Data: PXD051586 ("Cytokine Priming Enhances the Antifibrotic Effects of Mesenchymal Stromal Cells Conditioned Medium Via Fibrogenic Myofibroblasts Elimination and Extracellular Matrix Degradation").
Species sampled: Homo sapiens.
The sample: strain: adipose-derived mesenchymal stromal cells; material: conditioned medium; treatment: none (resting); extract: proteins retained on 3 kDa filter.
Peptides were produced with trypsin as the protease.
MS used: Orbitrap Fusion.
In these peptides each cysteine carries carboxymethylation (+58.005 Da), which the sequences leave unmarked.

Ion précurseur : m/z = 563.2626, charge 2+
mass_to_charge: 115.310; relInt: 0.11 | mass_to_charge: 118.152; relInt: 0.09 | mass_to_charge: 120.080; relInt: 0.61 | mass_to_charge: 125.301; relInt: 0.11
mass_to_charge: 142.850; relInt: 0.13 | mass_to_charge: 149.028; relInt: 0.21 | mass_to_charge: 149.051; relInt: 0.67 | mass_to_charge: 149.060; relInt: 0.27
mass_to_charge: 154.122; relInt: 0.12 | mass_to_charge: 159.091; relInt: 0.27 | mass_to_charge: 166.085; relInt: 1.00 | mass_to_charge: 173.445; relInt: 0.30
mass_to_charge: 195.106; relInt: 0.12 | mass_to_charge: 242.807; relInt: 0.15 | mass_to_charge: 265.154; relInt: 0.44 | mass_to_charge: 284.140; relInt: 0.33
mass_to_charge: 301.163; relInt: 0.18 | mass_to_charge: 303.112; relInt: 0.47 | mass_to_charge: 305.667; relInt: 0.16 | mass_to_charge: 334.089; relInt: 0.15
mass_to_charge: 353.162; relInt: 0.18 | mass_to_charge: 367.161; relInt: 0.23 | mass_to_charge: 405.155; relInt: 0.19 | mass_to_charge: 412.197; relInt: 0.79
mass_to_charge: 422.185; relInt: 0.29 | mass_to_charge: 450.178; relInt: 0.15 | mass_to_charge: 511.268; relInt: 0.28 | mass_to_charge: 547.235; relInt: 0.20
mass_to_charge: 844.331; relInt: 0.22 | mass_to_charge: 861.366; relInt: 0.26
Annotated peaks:
166.085: y1+ +F
265.154: y2+ +V
303.112: b3+ +MGN
450.178: b4+ +F
547.235: b5+ +P
861.366: b7+ +WQ
844.331: b7-NH3+
422.185: a4+
284.140: int(PW)
412.197: int(PWQ)
511.268: int(PWQV)
120.080: Imm-F
159.091: Imm-W
Peptide matches:
#1 MGNFPWQVF 99%
Molecular formula: C55H72N12O12S | Monoisotopic mass: 1124.5113 Da | Precursor mass error: -0.6 ppm | Bonds covered: 5 of 8 | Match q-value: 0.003 | Organism: Homo sapiens | Neutral mass: 1124.511 Da | Order taken from the database: M1-N3, W6-Q7